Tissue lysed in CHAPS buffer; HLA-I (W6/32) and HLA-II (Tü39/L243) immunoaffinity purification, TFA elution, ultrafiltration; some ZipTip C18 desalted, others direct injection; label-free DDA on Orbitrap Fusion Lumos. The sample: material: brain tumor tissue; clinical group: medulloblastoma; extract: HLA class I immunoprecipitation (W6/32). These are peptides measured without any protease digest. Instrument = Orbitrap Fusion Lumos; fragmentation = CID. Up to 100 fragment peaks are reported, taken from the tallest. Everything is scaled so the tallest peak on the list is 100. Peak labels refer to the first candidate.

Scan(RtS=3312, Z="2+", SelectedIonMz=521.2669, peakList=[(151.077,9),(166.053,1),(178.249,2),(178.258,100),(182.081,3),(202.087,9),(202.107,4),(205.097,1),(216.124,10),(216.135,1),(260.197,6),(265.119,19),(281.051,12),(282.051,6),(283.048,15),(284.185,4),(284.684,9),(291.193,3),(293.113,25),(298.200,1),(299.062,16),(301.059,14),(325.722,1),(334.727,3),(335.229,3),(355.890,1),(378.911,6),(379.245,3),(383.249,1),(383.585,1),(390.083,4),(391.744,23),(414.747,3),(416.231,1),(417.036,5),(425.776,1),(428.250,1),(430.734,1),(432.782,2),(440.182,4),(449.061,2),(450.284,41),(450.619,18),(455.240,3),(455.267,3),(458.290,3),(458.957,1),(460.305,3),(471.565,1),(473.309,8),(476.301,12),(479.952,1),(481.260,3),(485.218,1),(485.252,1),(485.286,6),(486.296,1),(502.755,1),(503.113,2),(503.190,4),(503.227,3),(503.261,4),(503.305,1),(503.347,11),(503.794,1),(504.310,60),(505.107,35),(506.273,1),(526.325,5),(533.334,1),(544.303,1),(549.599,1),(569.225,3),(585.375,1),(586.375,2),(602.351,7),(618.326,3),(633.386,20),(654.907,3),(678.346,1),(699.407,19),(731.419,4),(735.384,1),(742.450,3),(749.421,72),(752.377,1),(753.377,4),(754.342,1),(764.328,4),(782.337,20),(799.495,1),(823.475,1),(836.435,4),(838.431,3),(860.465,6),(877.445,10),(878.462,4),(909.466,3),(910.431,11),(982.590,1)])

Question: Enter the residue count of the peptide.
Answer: A total of 9 residues.

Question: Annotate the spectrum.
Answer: 749.421 y7 | 293.113 b2 | 782.337 b7 | 265.119 a2 | 910.431 b8 | 473.309 y5 | 602.351 y6 | 260.197 y2 | 440.182 b3 | 878.462 y8 | 764.328 b7-H2O | 569.225 b4 | 754.342 a7 | 430.734 y8-H2O(2+)

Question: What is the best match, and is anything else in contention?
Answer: YEFEGGVKL
Estimated probability: 99%

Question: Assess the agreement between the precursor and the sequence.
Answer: We calculate m/z 521.2662, so the error is +1.3 ppm.

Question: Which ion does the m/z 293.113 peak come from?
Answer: At m/z 293.113: b2, corresponding to the first 2 residues (YE), charge 1+.